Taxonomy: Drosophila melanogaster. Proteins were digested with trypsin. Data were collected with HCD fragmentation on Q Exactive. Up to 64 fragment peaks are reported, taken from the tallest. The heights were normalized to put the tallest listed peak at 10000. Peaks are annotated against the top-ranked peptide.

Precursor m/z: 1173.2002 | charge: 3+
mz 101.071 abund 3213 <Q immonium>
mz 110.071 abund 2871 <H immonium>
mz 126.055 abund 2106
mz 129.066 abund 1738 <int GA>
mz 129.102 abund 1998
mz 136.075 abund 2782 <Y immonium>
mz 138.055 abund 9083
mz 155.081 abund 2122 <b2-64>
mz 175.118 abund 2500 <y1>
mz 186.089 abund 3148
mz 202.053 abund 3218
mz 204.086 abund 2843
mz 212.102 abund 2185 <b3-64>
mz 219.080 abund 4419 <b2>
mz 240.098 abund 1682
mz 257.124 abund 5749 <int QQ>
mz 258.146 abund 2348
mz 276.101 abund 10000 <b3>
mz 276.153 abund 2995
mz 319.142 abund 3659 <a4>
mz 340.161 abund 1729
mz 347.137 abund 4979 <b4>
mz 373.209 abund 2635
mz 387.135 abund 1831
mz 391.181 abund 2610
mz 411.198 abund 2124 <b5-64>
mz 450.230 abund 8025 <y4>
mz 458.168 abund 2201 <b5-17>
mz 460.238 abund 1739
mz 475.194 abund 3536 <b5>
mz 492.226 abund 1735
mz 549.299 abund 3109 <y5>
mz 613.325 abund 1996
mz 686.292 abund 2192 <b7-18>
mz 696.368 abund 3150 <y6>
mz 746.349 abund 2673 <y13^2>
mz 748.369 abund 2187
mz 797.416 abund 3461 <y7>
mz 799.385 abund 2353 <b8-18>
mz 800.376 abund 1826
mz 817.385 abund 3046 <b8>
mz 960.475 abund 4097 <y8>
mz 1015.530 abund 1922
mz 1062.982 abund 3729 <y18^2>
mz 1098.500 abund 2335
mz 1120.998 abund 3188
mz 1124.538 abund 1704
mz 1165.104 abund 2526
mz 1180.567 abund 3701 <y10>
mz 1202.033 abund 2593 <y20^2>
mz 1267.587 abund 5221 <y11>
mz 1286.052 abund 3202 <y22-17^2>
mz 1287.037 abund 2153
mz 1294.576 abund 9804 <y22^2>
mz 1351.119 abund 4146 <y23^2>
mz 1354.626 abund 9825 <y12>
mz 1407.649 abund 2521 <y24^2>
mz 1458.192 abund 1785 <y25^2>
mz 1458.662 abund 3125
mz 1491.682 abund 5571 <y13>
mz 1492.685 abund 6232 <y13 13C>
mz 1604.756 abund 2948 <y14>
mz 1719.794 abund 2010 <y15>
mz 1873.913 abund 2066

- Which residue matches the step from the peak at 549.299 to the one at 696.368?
  For a gap of 147.069, the match is phenylalanine (F), with residue mass 147.068.

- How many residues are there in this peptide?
  31 residues.

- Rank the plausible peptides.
  AM[Oxidation]GAQQTLIGQYDNYQDLHSSGYYTFVSTSR
Probability correct: 99%

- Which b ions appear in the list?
  b2, b3, b4, b5 and b8.